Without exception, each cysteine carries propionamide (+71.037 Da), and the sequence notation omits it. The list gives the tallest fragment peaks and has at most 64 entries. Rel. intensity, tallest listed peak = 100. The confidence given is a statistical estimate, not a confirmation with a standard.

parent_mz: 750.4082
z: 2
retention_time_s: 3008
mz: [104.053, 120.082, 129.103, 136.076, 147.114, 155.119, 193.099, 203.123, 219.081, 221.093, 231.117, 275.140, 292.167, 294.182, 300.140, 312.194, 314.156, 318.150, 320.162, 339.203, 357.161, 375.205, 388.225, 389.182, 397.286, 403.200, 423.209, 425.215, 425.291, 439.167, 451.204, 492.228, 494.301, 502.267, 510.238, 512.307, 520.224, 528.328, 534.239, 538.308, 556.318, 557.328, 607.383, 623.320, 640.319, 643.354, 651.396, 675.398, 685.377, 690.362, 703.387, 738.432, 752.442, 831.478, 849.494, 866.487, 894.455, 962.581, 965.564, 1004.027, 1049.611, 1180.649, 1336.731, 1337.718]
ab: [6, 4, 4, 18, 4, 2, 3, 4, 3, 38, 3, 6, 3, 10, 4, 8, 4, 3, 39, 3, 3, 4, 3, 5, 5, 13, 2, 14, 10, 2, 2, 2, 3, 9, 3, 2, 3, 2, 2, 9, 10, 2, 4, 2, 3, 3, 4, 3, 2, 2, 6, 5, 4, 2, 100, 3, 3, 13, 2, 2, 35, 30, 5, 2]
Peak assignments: 104.053 = M immonium, 120.082 = F immonium, 129.103 = y_1-H2O, 136.076 = Y immonium, 147.114 = y_1, 193.099 = a_2, 203.123 = int(VM-CO), 219.081 = int(MS), 221.093 = b_2, 231.117 = int(VM), 292.167 = a_3, 294.182 = y_2, 300.140 = int(VMS-H2O), 312.194 = int(IPT), 318.150 = int(VMS), 320.162 = b_3, 423.209 = a_4, 451.204 = b_4, 520.224 = b_5-H2O, 538.308 = y_4, 556.318 = int(PTLIM), 651.396 = y_5, 703.387 = int(PTLIMF), 752.442 = y_6, 831.478 = y_7-H2O, 849.494 = y_7, 962.581 = y_8, 1049.611 = y_9, 1180.649 = y_10, 1336.731 = y_12
Possible sequences:
  YGVMSIPTLIMFK (confidence 0.99)
Modified residues: none
Formula: C71H114N14O17S2
Cleavages seen: 11 of 12
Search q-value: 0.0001
Protein: Thioredoxin (SAMN02745219_02270, A0A1M6ICE5)
Probably co-isolated: KYNGQVFGVEDVQDVVEKVLIEAGHAR (4+, m/z 750.65): 640.319 = y_6, 690.362 = b_6, 866.487 = y_8, 894.455 = b_8

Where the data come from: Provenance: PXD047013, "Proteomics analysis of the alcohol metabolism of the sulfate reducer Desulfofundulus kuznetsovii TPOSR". This sample is of Desulfofundulus sp. TPOSR origin. Sample conditions: strain: TPOSR (DSM 110707); genome: GCF_011393055.1; material: cells; treatment: lactate (20 mM) as electron donor; time: mid-exponential phase. Peptides were produced with trypsin as the protease. The instrument in this experiment was Orbitrap Exploris 480; ions were fragmented by HCD.